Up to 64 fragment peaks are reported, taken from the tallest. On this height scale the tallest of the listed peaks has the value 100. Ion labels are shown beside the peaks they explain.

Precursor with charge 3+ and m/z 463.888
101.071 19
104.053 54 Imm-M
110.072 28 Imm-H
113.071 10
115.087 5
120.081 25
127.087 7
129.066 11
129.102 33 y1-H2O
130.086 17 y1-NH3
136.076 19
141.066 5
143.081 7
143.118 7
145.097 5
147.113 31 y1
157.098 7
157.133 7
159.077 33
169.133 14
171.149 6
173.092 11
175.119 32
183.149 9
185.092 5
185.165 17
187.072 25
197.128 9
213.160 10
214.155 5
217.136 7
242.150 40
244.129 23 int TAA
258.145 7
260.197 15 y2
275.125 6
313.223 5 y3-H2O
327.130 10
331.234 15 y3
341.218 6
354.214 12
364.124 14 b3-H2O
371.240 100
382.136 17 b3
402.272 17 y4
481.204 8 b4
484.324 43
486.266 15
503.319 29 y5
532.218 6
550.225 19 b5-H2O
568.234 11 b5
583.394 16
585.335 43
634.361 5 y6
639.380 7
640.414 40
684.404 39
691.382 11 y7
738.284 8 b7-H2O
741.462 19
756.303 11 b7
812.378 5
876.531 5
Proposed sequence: EDHVSMGMTAALK
Chance of being right: 0.99
Also possible: -
Modifications: none | Elemental formula: C57H96N16O20S2 | Monoisotopic mass: 1388.6428 Da | Bonds covered: 10 of 12 | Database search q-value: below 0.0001 | Species: Myxococcus xanthus | Measured neutral mass: 1388.642 Da | Residues the ladder does not order: E1-H3
Likely interfering peptide: DATGVLPVR (2+, m/z 464.27): 175.12 [y1], 187.07 [b2], 371.24 [y3], 484.32 [y4], 583.39 [y5], 640.41 [y6], 741.46 [y7]

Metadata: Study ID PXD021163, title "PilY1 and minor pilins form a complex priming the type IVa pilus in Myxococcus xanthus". Taxon: Myxococcus xanthus DK 1622. The protease here was trypsin. Mass spectrometer: Q Exactive.